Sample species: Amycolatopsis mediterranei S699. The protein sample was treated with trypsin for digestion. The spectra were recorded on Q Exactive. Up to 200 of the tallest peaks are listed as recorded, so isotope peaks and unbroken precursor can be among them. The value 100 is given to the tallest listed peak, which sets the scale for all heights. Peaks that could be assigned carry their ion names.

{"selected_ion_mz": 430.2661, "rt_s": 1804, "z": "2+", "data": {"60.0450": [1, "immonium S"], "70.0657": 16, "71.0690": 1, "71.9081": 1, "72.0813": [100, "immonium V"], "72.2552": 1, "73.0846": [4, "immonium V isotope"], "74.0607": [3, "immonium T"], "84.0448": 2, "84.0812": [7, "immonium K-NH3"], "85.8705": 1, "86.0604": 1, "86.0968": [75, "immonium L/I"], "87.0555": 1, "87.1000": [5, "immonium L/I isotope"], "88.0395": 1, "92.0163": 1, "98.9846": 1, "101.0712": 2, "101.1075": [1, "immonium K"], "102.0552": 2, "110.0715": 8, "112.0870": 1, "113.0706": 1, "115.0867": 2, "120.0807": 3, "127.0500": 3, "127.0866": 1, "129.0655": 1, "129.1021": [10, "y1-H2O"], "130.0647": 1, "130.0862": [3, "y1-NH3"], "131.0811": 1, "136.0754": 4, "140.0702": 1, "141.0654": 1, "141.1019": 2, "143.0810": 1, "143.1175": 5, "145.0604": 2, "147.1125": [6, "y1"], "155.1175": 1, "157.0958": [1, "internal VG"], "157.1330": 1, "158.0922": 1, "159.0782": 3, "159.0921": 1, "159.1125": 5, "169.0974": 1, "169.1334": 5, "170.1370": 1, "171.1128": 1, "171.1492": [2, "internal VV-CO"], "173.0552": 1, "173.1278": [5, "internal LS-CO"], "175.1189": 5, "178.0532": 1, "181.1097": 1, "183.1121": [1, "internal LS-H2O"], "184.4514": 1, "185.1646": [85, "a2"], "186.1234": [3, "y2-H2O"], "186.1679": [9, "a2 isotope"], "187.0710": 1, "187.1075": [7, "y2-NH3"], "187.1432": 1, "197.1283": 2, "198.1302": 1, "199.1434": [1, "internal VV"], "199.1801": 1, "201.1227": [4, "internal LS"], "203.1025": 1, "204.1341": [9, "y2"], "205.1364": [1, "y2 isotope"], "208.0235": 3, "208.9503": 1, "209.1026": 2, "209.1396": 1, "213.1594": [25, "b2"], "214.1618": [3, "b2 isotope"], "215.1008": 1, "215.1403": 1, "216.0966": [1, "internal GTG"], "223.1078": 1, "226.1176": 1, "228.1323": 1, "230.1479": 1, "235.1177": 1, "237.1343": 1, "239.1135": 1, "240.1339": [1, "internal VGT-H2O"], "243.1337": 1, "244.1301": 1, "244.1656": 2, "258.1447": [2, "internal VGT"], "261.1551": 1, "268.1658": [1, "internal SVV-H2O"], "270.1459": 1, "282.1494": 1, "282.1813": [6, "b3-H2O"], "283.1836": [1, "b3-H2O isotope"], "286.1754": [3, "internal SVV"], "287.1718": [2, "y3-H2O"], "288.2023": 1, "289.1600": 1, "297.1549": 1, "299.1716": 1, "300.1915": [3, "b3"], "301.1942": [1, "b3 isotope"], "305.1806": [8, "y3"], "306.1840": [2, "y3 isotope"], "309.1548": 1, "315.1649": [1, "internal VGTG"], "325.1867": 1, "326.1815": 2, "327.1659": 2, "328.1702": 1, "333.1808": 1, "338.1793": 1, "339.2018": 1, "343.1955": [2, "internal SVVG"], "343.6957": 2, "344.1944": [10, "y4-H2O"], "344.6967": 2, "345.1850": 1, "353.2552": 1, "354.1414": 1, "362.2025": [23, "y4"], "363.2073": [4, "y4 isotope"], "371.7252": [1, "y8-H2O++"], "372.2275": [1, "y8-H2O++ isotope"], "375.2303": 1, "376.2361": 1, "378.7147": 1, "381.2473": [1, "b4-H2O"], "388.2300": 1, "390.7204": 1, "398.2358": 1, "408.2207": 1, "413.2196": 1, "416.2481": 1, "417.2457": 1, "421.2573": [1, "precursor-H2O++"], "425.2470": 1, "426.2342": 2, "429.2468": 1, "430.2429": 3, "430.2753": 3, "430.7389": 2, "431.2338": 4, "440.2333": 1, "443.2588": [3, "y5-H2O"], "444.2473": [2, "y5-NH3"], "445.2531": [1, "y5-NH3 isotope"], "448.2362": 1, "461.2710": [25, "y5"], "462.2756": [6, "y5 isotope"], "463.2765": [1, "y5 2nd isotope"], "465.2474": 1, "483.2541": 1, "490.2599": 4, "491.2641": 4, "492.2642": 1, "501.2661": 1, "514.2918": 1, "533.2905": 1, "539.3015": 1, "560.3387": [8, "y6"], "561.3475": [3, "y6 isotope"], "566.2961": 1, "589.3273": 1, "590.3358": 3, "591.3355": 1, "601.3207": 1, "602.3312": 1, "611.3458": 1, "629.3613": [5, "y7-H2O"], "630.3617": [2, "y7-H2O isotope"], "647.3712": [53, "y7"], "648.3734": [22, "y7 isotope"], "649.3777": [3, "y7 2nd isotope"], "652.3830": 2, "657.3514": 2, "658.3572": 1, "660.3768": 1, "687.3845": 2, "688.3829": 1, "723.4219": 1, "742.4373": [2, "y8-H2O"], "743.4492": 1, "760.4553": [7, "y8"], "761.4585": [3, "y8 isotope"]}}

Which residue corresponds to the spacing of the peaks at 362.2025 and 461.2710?
The interval measures 99.0685 and matches valine (V), residue mass 99.0684.

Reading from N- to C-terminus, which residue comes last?
Lysine, K.

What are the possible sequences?
VLSVVGTGK
Certainty: very strong

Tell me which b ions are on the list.
b2 and b3.

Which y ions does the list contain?
y1, y2, y3, y4, y5, y6, y7 and y8.

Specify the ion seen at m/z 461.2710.
m/z 461.2710 represents y5, namely the last 5 residues (VGTGK), charge 1+.